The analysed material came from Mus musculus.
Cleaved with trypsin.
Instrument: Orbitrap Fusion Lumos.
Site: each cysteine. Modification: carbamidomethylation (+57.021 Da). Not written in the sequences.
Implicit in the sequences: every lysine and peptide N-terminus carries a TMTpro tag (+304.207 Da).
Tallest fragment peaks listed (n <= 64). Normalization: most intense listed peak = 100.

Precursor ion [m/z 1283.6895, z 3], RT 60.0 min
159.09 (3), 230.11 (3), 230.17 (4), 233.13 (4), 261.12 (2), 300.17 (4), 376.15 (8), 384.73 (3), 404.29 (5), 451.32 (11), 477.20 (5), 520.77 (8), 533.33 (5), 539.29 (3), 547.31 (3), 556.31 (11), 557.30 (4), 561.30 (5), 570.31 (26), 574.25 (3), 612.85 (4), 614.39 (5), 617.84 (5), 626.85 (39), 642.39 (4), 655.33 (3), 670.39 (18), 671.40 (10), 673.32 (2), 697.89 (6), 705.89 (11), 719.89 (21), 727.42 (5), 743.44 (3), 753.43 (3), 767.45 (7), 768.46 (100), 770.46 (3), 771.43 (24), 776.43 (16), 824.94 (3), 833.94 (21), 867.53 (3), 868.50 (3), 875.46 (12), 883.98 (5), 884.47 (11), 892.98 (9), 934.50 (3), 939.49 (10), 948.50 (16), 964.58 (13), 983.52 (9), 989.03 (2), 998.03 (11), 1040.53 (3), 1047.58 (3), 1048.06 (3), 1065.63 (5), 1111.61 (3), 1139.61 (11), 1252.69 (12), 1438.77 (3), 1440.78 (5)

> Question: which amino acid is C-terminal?
Lysine [K].

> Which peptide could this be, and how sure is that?
  VEHTPDGVLWLDTQVVLAMPYDTPVPGYK (confident, 99%)

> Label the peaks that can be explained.
y4 768.46; b9^2 626.85; b8^2 570.31; b4 771.43; b12^2 833.94; b10^2 719.89; b3 670.39; b14^2 948.50; b11^2 776.43; y6 964.58; b9 1252.69; b13-H2O^2 875.46; y1 451.32; b8 1139.61; b15^2 998.03; b13^2 884.47; b14-H2O^2 939.49; b6 983.52; int PYD 376.15; b7^2 520.77; int PYDT 477.20; y10 1440.78; b2 533.33; y2 614.39; b9-H2O^2 617.84; y7 1065.63; b1 404.29; b8-H2O^2 561.30; a3 642.39; int PY-CO 233.13; int LW 300.17; a8 1111.61; y5 867.53; a4 743.44; immonium W 159.09; int PYDTP 574.25; b4-H2O 753.43; b7 1040.53; y4^2 384.73; b10 1438.77; int TQ 230.11; b12-H2O^2 824.94; b15-H2O^2 989.03; int PY 261.12

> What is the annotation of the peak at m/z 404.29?
You are looking at b1 at m/z 404.29, which corresponds to the first residue (V), charge 1+.